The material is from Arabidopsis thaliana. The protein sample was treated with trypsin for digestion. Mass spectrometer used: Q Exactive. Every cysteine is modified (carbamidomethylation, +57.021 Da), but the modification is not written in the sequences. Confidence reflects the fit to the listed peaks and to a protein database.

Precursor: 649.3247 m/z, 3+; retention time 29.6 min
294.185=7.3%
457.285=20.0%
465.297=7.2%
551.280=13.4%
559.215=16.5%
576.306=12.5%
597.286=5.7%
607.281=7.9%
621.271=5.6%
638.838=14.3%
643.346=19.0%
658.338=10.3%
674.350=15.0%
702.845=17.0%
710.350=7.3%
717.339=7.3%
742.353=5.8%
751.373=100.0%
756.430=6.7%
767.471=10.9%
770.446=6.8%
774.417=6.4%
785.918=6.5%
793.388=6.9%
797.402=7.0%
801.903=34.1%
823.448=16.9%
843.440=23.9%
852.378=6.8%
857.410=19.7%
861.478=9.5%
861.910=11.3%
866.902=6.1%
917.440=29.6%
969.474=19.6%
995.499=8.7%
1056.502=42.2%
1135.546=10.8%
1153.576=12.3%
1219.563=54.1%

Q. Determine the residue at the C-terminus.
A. Lysine [K].

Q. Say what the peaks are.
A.
ion	m/z
y2+	294.185
y4+	551.280
y12++	702.845
y13-H2O++	742.353
y13++	751.373
y14-NH3++	793.388
y14++	801.903
y15-H2O++	857.410
y8+	969.474
y9+	1056.502
y10+	1219.563

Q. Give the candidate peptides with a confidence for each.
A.
- ITETPGKYSGDFVEQFK (high, 99%)

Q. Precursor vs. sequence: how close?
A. With a calculated m/z of 649.3229, the error comes to +2.8 ppm.

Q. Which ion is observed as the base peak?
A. m/z 751.373 corresponds to y13++, i.e. the last 13 residues (PGKYSGDFVEQFK), charge 2+.

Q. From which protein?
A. Phosphoglucan, water dikinase, chloroplastic (GWD3, Q6ZY51), residues 410 to 426; it is shared, with other genes numbering 4.

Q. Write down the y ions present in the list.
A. y2, y4, y8, y9, y10, y12, y13 and y14.